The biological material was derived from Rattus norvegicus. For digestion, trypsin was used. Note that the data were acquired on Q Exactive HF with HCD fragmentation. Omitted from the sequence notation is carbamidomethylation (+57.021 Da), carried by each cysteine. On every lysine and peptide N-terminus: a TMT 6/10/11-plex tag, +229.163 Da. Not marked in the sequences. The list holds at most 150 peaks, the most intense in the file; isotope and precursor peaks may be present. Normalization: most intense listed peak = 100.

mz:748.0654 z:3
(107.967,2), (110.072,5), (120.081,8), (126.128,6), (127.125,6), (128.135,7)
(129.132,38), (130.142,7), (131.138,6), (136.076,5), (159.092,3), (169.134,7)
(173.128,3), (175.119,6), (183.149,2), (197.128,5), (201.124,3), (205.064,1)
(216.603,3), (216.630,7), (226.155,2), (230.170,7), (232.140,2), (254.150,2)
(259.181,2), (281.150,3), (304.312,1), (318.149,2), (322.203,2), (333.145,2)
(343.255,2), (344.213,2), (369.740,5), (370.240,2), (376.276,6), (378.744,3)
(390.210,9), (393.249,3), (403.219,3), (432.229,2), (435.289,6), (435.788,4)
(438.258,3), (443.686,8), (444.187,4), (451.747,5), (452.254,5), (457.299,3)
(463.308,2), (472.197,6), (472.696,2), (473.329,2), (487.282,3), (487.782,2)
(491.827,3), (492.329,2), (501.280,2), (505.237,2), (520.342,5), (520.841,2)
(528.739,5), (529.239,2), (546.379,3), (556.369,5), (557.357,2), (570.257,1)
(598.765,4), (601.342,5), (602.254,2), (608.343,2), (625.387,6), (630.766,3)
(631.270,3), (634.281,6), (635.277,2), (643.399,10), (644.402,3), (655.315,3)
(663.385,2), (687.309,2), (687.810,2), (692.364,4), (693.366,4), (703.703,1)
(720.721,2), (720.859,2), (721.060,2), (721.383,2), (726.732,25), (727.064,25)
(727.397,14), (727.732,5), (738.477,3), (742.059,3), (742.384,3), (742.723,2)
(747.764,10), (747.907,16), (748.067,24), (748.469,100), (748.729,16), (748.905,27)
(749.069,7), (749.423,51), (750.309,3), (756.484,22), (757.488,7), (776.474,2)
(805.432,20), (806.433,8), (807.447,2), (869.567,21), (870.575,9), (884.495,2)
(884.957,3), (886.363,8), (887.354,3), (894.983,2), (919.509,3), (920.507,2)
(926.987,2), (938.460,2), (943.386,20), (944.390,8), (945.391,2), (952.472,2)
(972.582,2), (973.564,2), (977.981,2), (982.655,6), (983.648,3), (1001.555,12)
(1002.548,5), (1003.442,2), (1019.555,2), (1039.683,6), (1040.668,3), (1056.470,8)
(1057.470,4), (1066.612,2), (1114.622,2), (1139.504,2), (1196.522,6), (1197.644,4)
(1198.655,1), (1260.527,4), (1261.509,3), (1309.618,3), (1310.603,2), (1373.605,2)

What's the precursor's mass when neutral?
(m/z − 1.00728) × 3 = 2241.174 Da.

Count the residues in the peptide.
Peptide length = 18 residues.

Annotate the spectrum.
y1 +R 175.119
y3 +NT 390.210
y4 +D 505.237
y5 +E 634.281
y7 +HD 886.363
y7 2+ 443.686
y8 +G 943.386
y8 2+ 472.197
y9 +L 1056.470
y9 2+ 528.739
y10 2+ +M(+15.99) 602.254
y11 +G 1260.527
y11 2+ 630.766
y12 +L 1373.605
y12 2+ 687.309
b1 +N 344.213
b2 +I 457.299
b3 +V 556.369
b4 +S 643.399
b5 +L 756.484
b6 +L 869.567
b7 +L 982.655
b15 2+ 926.987
y10-CH4SO 1139.504
y10-CH4SO 2+ 570.257
y11-CH4SO 1196.522
y11-CH4SO 2+ 598.765
y12-CH4SO 1309.618
y12-CH4SO 2+ 655.315
b4-H2O 625.387
b5-H2O 738.477
prec-CH4SO 3+ 726.732
prec-H2O 3+ 742.059
prec-NH3 3+ 742.384
prec 3+ 748.067
int LGM(+15.99) 318.149
imm H 110.072
intact tag 230.170
reporter 126.128
reporter 127.125
reporter 128.135
reporter 129.132
reporter 130.142
reporter 131.138
y7 2+ 13C 444.187
y8 2+ 13C 472.696
y9 2+ 13C 529.239
y11 2+ 13C 631.270
b4 13C 644.402
y12 2+ 13C 687.810
prec-CH4SO 3+ 13C 727.064
prec-CH4SO 3+ 13C2 727.397
prec-CH4SO 3+ 13C3 727.732
prec-NH3 3+ 13C 742.723
b5 13C 757.488
b6 13C 870.575
y8 13C 944.390
y8 13C2 945.391
y9 13C 1057.470

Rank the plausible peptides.
- NIVSLLLGM(+15.99)LGHDEDNTR - 0.99

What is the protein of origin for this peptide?
Stalled ribosome sensor GCN1 (Gcn1, F1LRI5), residues 2426 to 2443 (other genes whose proteins hold it: 1).

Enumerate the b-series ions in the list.
b1, b2, b3, b4, b5, b6, b7 and b15.

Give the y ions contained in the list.
y1, y3, y4, y5, y7, y8, y9, y10, y11 and y12.